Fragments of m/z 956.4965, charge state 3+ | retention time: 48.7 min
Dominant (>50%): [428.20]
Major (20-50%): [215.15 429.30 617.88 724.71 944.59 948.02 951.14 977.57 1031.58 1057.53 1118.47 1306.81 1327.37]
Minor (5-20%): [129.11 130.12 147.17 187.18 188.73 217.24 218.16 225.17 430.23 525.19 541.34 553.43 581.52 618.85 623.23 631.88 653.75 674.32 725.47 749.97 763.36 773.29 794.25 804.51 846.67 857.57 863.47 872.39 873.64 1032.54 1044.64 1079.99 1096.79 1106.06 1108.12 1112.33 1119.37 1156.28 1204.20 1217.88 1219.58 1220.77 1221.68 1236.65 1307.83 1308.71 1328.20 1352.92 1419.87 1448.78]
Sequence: LTPANRPINPSTGELSTSSSSNDIPIAK
Estimated confidence: 99%
Not ruled out: n/a
PTMs: none; Formula: C121H203N35O45; Mass error: +0.2 ppm; Intensity explained: 51%; Protein: Mutated in colorectal cancers (Mcc, E9PWI3); Protein positions: 473-500; Measured neutral mass: 2866.468 Da
Peaks accounted for:
mz,ion
147.17,y1
218.16,y2
428.20,y4
541.34,y5
857.57,y8
944.59,y9
1031.58,y10
1118.47,y11
1219.58,y12
653.75,y13++
1419.87,y14
1108.12,y22++
1327.37,y26++
215.15,b2
863.47,b8
977.57,b9
581.52,b11++
631.88,b12++
1448.78,b14
1220.77,b24++
129.11,y1-H2O
1057.53,b10-NH3
187.18,a2
429.30,y4 M+1
1032.54,y10 M+1
1119.37,y11 M+1

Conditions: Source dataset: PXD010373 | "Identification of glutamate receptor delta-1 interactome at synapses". Species of origin: Mus musculus. The sample: strain: Swiss; material: brain synaptic membrane fraction; time: postnatal day 15; extract: immunoprecipitation, on-bead tryptic digest. Digest: trypsin. Peptides were fragmented with HCD and the spectra were recorded on Orbitrap Fusion Lumos. Low-resolution MS/MS; allow 0.5 m/z on fragment masses.